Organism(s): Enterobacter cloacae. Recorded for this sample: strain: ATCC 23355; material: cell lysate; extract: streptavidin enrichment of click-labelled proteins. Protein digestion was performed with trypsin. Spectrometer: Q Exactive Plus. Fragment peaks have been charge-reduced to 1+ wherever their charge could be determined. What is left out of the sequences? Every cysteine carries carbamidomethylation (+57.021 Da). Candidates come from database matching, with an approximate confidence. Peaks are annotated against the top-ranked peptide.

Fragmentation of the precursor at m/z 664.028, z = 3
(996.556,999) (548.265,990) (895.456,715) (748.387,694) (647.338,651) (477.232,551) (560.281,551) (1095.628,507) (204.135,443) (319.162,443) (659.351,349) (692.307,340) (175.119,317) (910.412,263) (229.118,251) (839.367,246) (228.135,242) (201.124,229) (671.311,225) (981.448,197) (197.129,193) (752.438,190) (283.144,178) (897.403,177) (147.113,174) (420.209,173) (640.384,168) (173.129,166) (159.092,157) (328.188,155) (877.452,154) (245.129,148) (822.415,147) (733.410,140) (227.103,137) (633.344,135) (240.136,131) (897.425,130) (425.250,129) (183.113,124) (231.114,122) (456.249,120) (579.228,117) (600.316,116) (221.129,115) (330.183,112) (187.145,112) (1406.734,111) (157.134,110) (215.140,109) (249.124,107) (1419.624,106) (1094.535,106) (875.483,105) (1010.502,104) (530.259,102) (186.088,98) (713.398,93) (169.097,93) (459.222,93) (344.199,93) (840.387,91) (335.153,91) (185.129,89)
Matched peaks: {"147.113": "y(1) +K", "204.135": "y(2) +G", "319.162": "y(3) +N(deam)", "420.209": "y(4) +T", "477.232": "y(5) +G", "548.265": "y(6) +A", "647.338": "y(7) +V", "748.387": "y(8) +T", "895.456": "y(9) +F", "1406.734": "y(14)", "229.118": "b(2) +LD", "328.188": "b(3) +V", "456.249": "b(4) +Q", "752.438": "b(7) +KPA", "425.250": "b(8)^2 +P", "996.556": "b(9) +F", "1095.628": "b(10) +V", "459.222": "y(5)-H2O", "530.259": "y(6)-H2O", "877.452": "y(9)-H2O", "713.398": "b(13)-NH3^2", "201.124": "a(2)", "169.097": "internal PA", "221.129": "internal FT-CO", "228.135": "internal VQ", "231.114": "internal FT-H2O", "245.129": "internal PF", "249.124": "internal FT", "344.199": "internal PFV"}
Proposed sequence: LDVQKPAPFVFTVAGTN(deam)GK 99%
PTMs: deamidation on N17 | Elemental formula: C92H144N22O27 | Calculated monoisotopic mass: 1989.0571 Da | Explained intensity: 60% | Cleavages seen: 16 of 18 | Protein: Dihydrofolate synthase/folylpolyglutamate synthase (folC, A0A7H8UEK7) | Position in protein: 42-60 | Protein's organism: Enterobacter cloacae | Order not shown by the fragments: L1-D2, P6-A7